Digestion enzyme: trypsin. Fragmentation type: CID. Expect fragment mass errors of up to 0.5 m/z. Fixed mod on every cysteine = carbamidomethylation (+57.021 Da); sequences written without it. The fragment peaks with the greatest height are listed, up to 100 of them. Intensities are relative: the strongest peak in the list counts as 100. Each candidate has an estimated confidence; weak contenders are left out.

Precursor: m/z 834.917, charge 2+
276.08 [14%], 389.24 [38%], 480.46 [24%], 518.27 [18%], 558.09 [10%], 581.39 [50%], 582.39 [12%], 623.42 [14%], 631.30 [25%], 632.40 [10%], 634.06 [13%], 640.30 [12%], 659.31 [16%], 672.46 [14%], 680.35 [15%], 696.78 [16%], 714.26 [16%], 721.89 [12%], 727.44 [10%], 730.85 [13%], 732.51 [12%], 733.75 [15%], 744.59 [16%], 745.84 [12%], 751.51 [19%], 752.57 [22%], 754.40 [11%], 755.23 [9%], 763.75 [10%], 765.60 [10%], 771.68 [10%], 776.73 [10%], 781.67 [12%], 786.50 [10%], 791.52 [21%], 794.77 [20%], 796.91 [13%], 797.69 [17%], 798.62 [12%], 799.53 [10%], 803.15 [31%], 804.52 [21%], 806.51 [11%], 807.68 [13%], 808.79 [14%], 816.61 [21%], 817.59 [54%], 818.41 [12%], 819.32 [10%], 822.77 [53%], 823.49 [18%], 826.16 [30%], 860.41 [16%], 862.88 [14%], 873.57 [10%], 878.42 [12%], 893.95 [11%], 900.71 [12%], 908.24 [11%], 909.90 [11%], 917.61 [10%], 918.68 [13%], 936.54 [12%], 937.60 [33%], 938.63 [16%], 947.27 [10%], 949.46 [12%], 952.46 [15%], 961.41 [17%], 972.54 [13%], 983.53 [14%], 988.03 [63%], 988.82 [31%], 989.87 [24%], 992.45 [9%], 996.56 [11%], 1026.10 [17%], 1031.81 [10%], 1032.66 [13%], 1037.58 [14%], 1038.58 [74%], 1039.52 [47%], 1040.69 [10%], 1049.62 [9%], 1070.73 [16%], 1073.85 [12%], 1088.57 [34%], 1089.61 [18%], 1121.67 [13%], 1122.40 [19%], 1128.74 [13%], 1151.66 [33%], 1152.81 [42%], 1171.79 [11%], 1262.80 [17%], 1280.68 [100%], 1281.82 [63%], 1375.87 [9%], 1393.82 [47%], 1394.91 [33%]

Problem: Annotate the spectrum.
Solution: 480.46 (y3 +WFK) | 581.39 (y4 +T) | 680.35 (y5 +V) | 751.51 (y6 +A) | 937.60 (y8 +DA) | 1038.58 (y9 +T) | 1151.66 (y10 +L) | 1280.68 (y11 +E) | 1393.82 (y12 +I) | 276.08 (b2 +M[+15.9949]Q) | 389.24 (b3 +I) | 518.27 (b4 +E) | 631.30 (b5 +L) | 732.51 (b6 +T) | 1088.57 (b10) | 804.52 (y7-H2O) | 972.54 (b9-NH3) | 1375.87 (b12 or y12-H2O) | 826.16 (parent-H2O^2+) | 582.39 (y4 iso1) | 632.40 (b5 iso1) | 938.63 (y8 iso1) | 1039.52 (y9 iso1) | 1089.61 (b10 iso1) | 1281.82 (y11 iso1) | 1394.91 (y12 iso1)

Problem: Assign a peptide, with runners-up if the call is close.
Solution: M[+15.9949]QIELTDAAVTWFK
Reliability: 99%

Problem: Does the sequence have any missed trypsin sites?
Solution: Missed cleavages: none.

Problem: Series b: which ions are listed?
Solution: b2, b3, b4, b5, b6 and b10.

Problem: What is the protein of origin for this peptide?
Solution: Uncharacterized protein SAV1352 (SAV1352, Q99UC6), residues 1 to 14.

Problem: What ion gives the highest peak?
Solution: At m/z 1280.68: y11, corresponding to the last 11 residues (ELTDAAVTWFK), charge 1+.